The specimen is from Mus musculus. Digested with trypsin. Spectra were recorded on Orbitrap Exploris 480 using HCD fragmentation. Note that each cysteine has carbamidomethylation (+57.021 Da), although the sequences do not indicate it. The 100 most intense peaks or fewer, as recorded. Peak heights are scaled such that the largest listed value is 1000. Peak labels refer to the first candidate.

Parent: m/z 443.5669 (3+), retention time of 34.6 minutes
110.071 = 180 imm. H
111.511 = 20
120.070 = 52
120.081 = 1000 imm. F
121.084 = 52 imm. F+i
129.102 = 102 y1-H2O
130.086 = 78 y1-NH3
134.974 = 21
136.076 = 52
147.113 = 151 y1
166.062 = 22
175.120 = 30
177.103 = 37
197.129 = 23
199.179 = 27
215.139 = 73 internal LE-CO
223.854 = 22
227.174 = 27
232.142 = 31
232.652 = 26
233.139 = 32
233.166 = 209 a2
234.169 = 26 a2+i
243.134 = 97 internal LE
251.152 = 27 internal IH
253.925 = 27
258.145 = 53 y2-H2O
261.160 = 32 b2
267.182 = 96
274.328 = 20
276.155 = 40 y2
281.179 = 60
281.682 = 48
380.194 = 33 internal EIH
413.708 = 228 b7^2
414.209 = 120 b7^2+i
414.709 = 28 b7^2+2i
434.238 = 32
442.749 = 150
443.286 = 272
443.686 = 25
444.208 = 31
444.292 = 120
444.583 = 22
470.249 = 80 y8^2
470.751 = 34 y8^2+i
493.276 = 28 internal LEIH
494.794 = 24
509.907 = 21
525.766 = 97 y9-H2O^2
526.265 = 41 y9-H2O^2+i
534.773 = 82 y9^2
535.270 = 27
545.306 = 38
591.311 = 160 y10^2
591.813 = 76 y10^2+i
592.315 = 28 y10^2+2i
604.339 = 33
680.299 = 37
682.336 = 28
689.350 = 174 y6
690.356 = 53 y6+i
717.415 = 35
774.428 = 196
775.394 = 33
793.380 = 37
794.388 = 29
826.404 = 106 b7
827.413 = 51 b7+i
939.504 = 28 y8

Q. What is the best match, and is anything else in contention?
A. FLEIHGENIEK
Reliability: 99%

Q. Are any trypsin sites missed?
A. Missed cleavages: none.

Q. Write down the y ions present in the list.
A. y1, y2, y6, y8, y9 and y10.

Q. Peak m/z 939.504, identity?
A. The peak at m/z 939.504 is assigned to y8, which represents the last 8 residues (IHGENIEK), charge 1+.